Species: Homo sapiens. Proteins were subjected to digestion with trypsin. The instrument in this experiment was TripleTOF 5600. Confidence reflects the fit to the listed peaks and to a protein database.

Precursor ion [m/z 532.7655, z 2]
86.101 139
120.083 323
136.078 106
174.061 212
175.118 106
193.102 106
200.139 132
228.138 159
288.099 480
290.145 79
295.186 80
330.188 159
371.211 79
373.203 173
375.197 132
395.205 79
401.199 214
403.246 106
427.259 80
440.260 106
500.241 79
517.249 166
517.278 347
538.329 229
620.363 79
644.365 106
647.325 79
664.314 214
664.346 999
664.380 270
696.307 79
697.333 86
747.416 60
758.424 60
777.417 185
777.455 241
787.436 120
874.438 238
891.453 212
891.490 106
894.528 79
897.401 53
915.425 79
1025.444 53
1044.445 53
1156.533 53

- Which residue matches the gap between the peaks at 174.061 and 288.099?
  The two peaks differ by 114.038; this matches asparagine (N), residue mass 114.043.

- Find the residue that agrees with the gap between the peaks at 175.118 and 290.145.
  Gap of 115.027 observed, consistent with residue mass 115.027 for aspartate (D).

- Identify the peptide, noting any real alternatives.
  {"(+42.01)-MNLFNLDR": 0.99}

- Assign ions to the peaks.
  664.346,y5
288.099,b2
517.278,y4
120.083,F immonium
874.438,y7-NH3
891.453,y7
174.061,b1
777.417,y6
175.118,y1
290.145,y2
500.241,y4-NH3
647.325,y5-NH3

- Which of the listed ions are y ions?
  y1, y2, y4, y5, y6 and y7.

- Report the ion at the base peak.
  Peak m/z 664.346 -> y5: the last 5 residues (FNLDR), charge 1+.

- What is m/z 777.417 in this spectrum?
  m/z 777.417 represents y6, namely the last 6 residues (LFNLDR), charge 1+.